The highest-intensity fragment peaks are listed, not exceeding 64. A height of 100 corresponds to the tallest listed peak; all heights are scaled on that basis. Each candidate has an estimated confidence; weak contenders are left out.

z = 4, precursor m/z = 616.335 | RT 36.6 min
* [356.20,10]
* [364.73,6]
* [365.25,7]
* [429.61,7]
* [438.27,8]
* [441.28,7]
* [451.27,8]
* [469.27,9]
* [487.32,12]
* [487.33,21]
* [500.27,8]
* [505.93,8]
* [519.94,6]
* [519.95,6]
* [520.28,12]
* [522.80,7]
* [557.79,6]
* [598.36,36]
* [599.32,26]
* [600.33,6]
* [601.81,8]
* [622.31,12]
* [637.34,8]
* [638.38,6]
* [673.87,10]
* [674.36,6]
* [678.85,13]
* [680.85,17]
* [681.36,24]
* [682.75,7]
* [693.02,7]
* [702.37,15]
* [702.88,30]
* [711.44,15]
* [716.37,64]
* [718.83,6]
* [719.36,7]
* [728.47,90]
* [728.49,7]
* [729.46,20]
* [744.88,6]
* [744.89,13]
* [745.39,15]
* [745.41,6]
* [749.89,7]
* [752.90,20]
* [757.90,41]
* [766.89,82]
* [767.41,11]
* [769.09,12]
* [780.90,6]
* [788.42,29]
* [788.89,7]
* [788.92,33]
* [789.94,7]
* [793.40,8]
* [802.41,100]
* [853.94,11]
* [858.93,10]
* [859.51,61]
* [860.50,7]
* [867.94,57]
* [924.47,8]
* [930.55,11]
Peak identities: 487.33 -> y4, 728.47 -> y6, 364.73 -> y6++, 859.51 -> y7, 930.55 -> y8, 500.27 -> b9++, 599.32 -> b11++, 680.85 -> b12++, 716.37 -> b13++, 766.89 -> b14++, 802.41 -> b15++, 867.94 -> b16++, 924.47 -> b17++, 598.36 -> y5-NH3, 711.44 -> y6-NH3, 757.90 -> b14-H2O++, 793.40 -> b15-H2O++, 858.93 -> b16-H2O++, 356.20 -> internal-LQN, 681.36 -> b12++ 13C
Peptide matches:
1. SAIESRQARPTYATAMLQNLLK (probable)
Modifications: none; Monoisotopic mass: 2461.3111 Da; Share of listed intensity explained: 60%; Bonds covered: 9 of 21; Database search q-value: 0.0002; Taxon: Mus musculus; Neutral mass: 2461.311 Da

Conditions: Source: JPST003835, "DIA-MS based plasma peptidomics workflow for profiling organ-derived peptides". organism=Mus musculus. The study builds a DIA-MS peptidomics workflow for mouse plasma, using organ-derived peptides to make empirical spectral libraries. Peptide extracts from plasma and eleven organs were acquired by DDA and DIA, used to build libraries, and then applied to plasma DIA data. The sample: material: cerebellum; extract: endogenous peptide extract. The peptides were analyzed without enzymatic digestion. Note that the instrument was timsTOF HT.